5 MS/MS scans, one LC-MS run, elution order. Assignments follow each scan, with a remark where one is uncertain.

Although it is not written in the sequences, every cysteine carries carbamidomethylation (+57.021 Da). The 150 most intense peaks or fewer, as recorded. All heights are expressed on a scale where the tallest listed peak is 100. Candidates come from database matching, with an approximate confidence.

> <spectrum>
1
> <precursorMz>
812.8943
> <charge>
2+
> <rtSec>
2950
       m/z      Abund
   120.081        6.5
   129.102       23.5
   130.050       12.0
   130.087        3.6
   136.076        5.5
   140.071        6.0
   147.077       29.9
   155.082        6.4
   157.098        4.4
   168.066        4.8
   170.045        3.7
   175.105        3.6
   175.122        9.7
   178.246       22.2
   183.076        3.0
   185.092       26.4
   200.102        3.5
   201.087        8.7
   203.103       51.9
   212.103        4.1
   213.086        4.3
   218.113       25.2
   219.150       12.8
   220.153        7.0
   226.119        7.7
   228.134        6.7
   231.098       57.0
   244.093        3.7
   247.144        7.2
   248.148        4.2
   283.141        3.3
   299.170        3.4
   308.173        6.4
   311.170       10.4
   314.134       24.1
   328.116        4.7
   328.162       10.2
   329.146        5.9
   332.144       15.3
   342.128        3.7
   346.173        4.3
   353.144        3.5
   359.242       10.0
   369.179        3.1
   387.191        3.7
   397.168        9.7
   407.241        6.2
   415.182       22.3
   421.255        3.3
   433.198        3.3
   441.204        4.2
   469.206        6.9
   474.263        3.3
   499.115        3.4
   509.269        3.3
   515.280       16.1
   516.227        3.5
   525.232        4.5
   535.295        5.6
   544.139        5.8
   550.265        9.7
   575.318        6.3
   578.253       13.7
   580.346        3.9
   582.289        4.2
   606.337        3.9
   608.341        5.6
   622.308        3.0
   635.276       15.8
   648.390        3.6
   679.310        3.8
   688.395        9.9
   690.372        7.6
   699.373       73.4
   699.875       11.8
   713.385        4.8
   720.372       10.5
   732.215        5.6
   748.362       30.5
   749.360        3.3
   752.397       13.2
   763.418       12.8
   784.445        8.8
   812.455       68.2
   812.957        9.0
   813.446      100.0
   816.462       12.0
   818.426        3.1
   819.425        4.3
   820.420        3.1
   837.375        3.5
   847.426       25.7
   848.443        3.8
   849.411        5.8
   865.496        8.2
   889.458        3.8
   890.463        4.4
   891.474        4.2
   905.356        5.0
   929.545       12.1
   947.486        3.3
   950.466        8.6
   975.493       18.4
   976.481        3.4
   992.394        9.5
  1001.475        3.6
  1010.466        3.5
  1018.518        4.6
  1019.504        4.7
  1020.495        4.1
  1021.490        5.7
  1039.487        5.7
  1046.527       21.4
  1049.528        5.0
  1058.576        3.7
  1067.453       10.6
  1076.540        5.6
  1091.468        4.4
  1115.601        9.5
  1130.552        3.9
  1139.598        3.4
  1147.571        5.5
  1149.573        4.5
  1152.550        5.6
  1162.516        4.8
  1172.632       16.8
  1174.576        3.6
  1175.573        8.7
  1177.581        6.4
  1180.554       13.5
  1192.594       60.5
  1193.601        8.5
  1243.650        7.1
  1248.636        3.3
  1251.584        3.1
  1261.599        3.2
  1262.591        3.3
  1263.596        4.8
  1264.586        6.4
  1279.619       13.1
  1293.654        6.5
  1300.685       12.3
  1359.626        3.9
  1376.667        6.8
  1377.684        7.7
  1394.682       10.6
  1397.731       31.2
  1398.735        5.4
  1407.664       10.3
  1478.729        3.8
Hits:
#1 TETTPDDIHGIVQAQ | secure
Peaks accounted for: 1192.59 (y11) | 231.10 (b2) | 203.10 (a2) | 147.08 (y1) | 218.11 (y2) | 314.13 (b3-H2O) | 415.18 (b4-H2O) | 635.28 (PDDIHG internal) | 332.14 (b3) | 578.25 (PDDIH internal) | 1180.55 (b11) | 752.40 (y7) | 1279.62 (b12) | 130.05 (y1-NH3) | 1067.45 (b10) | 1394.68 (y13) | 1407.66 (b13) | 328.16 (y3-H2O) | 201.09 (y2-NH3) | 1175.57 (y11-NH3) | 1193.60 (y11 isotope) | 865.50 (y8) | 1377.68 (y13-NH3) | 1376.67 (y13-H2O) | 1293.65 (y12) | 308.17 (IHG internal) | 407.24 (HGIV internal) | 329.15 (y3-NH3) | 1152.55 (a11) | 1162.52 (b11-H2O) | 1263.60 (b12-H2O 2nd isotope) | 328.12 (PDD internal) | 525.23 (b10-H2O(2+)) | 213.09 (b2-H2O) | 346.17 (y3) | 1478.73 (b14) | 1174.58 (y11-H2O) | 200.10 (y2-H2O) | 299.17 (VQA internal) | 433.20 (b4) | 1262.59 (b12-H2O isotope) | 421.26 (IHGI internal) | 1261.60 (b12-H2O)

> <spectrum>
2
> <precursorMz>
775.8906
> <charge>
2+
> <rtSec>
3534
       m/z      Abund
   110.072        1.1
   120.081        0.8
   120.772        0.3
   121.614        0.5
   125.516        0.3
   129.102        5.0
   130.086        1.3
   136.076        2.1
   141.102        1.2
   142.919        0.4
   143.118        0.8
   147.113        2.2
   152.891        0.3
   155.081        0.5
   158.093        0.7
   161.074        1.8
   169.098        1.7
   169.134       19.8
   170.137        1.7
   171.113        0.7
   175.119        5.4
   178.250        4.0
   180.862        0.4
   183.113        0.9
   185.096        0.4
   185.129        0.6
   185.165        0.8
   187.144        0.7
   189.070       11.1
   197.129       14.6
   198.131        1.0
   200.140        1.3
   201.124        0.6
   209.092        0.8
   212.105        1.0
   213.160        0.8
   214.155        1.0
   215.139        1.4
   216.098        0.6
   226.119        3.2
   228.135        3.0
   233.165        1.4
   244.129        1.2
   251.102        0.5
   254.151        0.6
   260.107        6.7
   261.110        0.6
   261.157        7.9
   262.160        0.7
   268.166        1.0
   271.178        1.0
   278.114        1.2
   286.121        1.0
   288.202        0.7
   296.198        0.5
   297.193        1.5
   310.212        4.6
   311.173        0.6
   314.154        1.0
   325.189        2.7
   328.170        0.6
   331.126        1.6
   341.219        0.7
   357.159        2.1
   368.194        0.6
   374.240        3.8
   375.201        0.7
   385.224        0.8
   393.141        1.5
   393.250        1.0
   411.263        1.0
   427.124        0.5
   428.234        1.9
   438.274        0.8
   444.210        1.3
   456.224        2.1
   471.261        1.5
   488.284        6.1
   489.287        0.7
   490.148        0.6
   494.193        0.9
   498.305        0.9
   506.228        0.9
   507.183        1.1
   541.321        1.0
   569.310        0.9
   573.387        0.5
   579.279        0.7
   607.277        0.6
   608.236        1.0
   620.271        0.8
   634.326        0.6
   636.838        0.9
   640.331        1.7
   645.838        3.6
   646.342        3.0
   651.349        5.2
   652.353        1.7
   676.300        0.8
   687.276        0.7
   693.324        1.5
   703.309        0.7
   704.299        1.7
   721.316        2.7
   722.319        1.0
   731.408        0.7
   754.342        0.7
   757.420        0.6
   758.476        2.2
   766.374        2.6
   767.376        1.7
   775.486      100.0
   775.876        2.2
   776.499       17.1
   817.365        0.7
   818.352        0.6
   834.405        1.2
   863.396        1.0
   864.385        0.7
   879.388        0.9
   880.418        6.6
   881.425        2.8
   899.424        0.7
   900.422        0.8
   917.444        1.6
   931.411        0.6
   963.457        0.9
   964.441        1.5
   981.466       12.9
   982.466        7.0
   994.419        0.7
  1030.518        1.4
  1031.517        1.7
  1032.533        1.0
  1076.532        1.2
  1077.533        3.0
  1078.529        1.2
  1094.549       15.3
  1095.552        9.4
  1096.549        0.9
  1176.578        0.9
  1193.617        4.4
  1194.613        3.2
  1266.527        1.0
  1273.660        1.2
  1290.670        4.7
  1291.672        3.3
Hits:
#1 MGAPVLTNDYNLNK at M+1 | secure
Peaks accounted for: 169.13 (PV-CO internal) | 1094.55 (y9) | 197.13 (PV internal) | 981.47 (y8) | 189.07 (b2) | 1095.55 (y9 isotope) | 261.16 (y2) | 982.47 (y8 isotope) | 260.11 (b3) | 880.42 (y7) | 488.28 (y4) | 651.35 (y5) | 129.10 (y1-H2O) | 1290.67 (y11) | 310.21 (PVL internal) | 1193.62 (y10) | 374.24 (y3) | 645.84 (y11(2+)) | 1291.67 (y11 isotope) | 226.12 (GAP internal) | 1194.61 (y10 isotope) | 228.14 (NL internal) | 646.34 (y11(2+) isotope) | 1077.53 (y9-H2O isotope) | 881.43 (y7 isotope) | 325.19 (GAPV internal) | 766.37 (y6) | 147.11 (y1) | 456.22 (b5) | 357.16 (b4) | 136.08 (imm. Y) | 428.23 (a5) | 161.07 (a2) | 652.35 (y5 isotope) | 640.33 (PVLTND internal) | 170.14 (PV-CO internal isotope) | 169.10 (AP internal) | 767.38 (y6 isotope) | 331.13 (TND internal) | 964.44 (y8-NH3) | 471.26 (y4-NH3) | 393.14 (NDY internal) | 215.14 (LT internal) | 130.09 (y1-NH3) | 200.14 (NL-CO internal) | 444.21 (LTND internal) | 244.13 (y2-NH3) | 1078.53 (y9-H2O 2nd isotope) | 141.10 (AP-CO internal) | 278.11 (YN internal) | 1076.53 (y9-H2O) | 507.18 (NDYN internal) | 411.26 (PVLT internal) | 268.17 (APV internal) | 198.13 (PV internal isotope) | 541.32 (a6) | 863.40 (y7-NH3) | 569.31 (b6) | 506.23 (DYNL internal) | 963.46 (y8-H2O) | 1096.55 (y9 2nd isotope) | 636.84 (y11-H2O(2+)) | 900.42 (b9 isotope) | 213.16 (VL internal) | 185.17 (VL-CO internal) | 489.29 (y4 isotope) | 187.14 (LT-CO internal) | 262.16 (y2 isotope) | 899.42 (b9) | 634.33 (y5-NH3) | 216.10 (TN internal) | 261.11 (b3 isotope)

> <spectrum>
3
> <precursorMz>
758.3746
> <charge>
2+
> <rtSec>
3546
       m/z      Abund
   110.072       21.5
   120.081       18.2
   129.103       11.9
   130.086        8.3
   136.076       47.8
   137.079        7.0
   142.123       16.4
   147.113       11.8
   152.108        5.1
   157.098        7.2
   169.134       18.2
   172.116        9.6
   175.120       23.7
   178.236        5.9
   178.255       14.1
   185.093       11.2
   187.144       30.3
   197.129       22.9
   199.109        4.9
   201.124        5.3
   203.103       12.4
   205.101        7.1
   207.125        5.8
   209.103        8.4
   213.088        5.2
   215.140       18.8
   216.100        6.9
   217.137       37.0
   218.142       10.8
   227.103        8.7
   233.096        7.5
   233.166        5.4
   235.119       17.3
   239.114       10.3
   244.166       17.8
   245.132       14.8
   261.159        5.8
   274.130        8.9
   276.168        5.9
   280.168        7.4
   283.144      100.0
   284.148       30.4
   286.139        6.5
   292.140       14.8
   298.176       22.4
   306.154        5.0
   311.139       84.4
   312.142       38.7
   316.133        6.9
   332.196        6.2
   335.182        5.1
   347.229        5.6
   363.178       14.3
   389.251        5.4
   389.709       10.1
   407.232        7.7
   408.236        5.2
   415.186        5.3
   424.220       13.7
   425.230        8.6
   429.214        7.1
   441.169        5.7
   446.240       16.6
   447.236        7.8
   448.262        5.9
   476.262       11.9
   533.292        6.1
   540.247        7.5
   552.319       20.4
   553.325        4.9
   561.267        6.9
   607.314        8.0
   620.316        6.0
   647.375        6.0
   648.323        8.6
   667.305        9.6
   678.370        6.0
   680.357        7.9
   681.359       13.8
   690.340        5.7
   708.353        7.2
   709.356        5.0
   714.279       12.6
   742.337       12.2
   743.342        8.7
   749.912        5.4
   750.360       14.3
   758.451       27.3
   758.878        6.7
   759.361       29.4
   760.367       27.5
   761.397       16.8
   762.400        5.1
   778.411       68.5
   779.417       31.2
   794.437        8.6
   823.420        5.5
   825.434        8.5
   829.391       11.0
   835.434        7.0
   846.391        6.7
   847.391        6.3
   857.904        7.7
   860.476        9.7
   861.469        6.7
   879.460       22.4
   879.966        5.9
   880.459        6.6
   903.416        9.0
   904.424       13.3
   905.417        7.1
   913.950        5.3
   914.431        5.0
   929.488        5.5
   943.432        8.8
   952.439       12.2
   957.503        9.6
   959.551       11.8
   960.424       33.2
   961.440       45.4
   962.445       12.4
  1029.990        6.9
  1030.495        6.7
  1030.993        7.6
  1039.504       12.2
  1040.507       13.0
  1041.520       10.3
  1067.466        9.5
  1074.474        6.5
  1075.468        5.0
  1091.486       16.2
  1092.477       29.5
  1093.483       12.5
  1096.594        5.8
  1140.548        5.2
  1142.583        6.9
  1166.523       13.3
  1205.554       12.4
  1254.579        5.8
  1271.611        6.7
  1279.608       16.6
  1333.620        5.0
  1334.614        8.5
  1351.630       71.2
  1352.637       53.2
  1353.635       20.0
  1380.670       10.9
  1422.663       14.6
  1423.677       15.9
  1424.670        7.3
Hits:
#1 MLTESQFAAQYPK at M+2 | uncertain
Peaks accounted for: 136.08 (imm. Y) | 961.44 (b9-H2O) | 217.14 (a2) | 120.08 (imm. F) | 244.17 (y2) | 245.13 (b2) | 962.45 (b9-H2O isotope) | 129.10 (y1-H2O) | 147.11 (y1) | 218.14 (a2 isotope) | 130.09 (y1-NH3) | 407.23 (y3) | 137.08 (imm. Y isotope)

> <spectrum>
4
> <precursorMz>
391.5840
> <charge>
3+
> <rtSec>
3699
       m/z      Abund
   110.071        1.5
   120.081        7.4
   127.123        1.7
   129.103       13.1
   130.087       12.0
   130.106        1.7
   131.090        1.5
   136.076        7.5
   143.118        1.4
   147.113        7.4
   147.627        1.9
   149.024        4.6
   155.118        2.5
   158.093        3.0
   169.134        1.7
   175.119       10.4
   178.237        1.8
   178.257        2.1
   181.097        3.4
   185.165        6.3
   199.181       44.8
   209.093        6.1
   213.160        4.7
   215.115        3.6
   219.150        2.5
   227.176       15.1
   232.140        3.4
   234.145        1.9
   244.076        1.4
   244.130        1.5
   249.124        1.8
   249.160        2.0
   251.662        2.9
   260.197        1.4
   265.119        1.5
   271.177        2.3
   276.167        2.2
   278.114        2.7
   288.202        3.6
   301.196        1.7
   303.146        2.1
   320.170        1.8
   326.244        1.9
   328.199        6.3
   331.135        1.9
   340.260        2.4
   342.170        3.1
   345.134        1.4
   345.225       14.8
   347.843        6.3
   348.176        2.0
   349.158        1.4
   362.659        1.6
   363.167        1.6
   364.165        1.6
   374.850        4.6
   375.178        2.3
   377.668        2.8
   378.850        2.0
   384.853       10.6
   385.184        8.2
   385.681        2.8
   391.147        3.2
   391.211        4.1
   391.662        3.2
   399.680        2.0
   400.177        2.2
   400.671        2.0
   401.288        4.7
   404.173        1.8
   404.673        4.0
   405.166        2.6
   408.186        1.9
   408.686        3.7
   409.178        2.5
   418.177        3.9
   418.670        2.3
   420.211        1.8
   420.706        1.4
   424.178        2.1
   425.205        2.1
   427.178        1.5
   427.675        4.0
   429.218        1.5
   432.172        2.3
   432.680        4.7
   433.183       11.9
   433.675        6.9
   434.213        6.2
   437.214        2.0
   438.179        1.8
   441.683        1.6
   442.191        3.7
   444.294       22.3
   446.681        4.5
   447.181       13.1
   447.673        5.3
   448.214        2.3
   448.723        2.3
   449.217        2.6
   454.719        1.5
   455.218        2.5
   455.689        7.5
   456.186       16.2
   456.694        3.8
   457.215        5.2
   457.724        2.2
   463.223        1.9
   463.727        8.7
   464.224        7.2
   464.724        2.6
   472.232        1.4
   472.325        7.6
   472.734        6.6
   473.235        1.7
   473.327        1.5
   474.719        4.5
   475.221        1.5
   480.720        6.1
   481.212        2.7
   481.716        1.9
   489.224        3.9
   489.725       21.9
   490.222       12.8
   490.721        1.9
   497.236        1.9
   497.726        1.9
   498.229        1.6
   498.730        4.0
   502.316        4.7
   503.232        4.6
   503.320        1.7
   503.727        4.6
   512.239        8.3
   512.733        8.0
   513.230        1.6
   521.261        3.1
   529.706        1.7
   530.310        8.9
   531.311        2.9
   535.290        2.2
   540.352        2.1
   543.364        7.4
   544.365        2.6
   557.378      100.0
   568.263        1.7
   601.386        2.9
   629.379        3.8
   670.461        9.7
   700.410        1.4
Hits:
#1 YRPLVAALLR at M+1 | probable
Peaks accounted for: 175.12 (y1) | 530.31 (b4) | 472.33 (y4) | 136.08 (imm. Y) | 543.36 (y5) | 401.29 (y3) | 502.32 (a4) | 629.38 (b5) | 288.20 (y2) | 158.09 (y1-NH3) | 601.39 (a5) | 531.31 (b4 isotope) | 544.37 (y5 isotope) | 271.18 (y2-NH3) | 303.15 (b2-NH3) | 320.17 (b2) | 503.32 (a4 isotope) | 473.33 (y4 isotope) | 700.41 (b6)

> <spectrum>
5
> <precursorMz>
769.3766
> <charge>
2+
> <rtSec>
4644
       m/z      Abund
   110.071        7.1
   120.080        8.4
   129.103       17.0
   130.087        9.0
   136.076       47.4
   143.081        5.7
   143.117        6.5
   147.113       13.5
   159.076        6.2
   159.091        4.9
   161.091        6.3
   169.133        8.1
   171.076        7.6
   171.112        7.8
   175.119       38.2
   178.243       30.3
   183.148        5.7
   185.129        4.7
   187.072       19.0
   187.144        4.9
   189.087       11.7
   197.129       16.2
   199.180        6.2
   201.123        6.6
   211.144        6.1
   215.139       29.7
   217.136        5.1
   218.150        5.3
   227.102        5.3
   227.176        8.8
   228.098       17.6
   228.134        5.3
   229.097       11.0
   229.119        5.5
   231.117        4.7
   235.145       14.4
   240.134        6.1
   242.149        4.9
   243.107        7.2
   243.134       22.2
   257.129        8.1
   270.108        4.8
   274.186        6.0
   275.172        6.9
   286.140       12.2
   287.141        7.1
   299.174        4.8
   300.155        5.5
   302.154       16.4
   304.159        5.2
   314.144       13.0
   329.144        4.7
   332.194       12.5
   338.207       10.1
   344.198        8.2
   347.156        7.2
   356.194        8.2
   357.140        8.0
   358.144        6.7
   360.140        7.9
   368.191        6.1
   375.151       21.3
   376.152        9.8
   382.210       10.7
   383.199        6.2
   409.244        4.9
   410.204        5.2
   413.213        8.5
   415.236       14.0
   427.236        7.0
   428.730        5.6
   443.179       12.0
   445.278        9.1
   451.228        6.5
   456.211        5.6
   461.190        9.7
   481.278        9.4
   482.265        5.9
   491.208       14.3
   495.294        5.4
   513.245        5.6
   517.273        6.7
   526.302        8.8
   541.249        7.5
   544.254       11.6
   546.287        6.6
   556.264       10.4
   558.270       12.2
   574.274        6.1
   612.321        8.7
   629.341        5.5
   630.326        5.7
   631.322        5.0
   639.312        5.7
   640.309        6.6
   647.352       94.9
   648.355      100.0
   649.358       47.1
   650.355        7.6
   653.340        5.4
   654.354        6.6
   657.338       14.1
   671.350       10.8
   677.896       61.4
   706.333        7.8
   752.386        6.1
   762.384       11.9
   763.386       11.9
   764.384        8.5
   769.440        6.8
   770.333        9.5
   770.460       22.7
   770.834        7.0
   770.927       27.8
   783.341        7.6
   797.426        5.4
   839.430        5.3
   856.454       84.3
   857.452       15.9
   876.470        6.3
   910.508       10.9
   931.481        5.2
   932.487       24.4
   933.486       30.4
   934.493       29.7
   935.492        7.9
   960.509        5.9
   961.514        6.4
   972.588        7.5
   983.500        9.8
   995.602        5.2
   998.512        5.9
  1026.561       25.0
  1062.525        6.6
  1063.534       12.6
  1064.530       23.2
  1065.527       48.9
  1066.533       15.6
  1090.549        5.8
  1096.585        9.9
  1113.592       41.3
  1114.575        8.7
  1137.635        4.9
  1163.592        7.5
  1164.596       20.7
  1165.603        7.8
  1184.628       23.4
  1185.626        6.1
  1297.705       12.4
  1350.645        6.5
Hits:
#1 STGEVMGIDPVFER at M+1 | secure
Peaks accounted for: 648.36 (y5 isotope) | 647.35 (y5) | 649.36 (y5 2nd isotope) | 175.12 (y1) | 933.49 (y8 isotope) | 934.49 (y8 2nd isotope) | 932.49 (y8) | 1064.53 (y9 isotope) | 375.15 (b4) | 228.10 (b3-H2O) | 1063.53 (y9) | 762.38 (y6) | 763.39 (y6 isotope) | 189.09 (b2) | 376.15 (b4 isotope) | 764.38 (y6 2nd isotope) | 120.08 (imm. F) | 357.14 (b4-H2O) | 935.49 (y8 3rd isotope) | 650.36 (y5 3rd isotope) | 171.08 (b2-H2O) | 347.16 (a4) | 451.23 (y3) | 161.09 (a2) | 630.33 (y5-NH3) | 456.21 (b5-H2O) | 629.34 (y5-H2O) | 304.16 (y2)

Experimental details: The origin of the sample is Moorella thermoacetica ATCC 39073. Sample details: strain: ATCC 39073. The protein sample was treated with trypsin for digestion. Instrument used: Orbitrap Fusion Lumos. Fragmentation used: HCD.